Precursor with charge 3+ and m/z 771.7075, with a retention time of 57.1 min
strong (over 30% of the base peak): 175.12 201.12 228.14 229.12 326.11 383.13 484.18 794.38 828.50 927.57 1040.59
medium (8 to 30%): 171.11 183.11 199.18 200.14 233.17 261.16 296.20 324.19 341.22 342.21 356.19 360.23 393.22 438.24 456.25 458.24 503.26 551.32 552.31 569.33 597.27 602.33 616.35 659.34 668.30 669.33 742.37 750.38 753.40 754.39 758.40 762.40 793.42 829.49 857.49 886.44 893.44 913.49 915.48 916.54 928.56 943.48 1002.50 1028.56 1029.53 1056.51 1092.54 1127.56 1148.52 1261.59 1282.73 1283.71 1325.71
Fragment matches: 175.12 = y(1); 201.12 = a(2); 229.12 = b(2); 324.19 = b(3)-18; 326.11 = y(2); 341.22 = int. LNI; 342.21 = b(3); 383.13 = y(3); 438.24 = b(4)-18; 456.25 = b(4); 484.18 = y(4); 551.32 = b(5)-18; 552.31 = b(5)-17; 569.33 = b(5); 597.27 = y(5); 668.30 = y(6); 1092.54 = y(19)^2+
What it could be:
  EVLNILTNEFHTSM[Oxidation]ALTGC[Trioxidation]R 90%
Chemical formula: C96H157N27O35S2
Theoretical neutral mass: 2312.0777 Da
Matched intensity: 40%
Stretches of unproven order: L6-M14

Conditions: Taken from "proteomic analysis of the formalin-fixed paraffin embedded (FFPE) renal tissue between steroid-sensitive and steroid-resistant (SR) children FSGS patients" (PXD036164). The biological source of the sample is Homo sapiens. Recorded for this sample: material: kidney biopsy, formalin-fixed paraffin-embedded; clinical group: focal segmental glomerulosclerosis (children). Digested with trypsin. Run on Q Exactive HF, fragmented with HCD.